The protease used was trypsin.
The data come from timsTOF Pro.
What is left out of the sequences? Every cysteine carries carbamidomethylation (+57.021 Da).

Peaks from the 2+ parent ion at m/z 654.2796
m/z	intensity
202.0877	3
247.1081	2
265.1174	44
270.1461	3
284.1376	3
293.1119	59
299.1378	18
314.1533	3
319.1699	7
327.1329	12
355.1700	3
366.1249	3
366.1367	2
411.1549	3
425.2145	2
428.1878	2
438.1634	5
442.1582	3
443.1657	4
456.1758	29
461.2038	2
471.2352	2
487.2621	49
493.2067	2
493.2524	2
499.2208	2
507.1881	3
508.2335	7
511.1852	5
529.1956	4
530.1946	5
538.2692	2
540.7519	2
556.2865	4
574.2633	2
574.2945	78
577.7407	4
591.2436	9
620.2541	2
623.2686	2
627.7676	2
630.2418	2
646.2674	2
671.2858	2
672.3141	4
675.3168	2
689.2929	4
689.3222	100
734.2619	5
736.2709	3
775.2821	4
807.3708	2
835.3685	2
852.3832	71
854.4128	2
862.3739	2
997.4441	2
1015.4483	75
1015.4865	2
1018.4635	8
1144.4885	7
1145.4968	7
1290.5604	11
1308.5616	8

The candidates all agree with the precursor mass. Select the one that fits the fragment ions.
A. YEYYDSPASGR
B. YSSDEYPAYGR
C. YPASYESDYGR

Candidate A, YEYYDSPASGR. Ion matches (b and y): 11 for A, 1 for B and 2 for C.

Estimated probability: 0.99
Fragment ions: y3 +SGR 319.17, y5 +PA 487.26, y6 +S 574.29, y7 +D 689.32, y8 +Y 852.38, y9 +Y 1015.45, y9^2+ 508.23, y10 +E 1144.49, b2 +YE 293.11, b3 +Y 456.18, b5 +YD 734.26, y6-H2O 556.29, y9-H2O 997.44, y9-H2O^2+ 499.22, b3-H2O 438.16, a2 265.12, int(YY-CO) 299.14, int(YY) 327.13, int(YYD) 442.16, int(YYDS) 529.20, y10 iso1 1145.50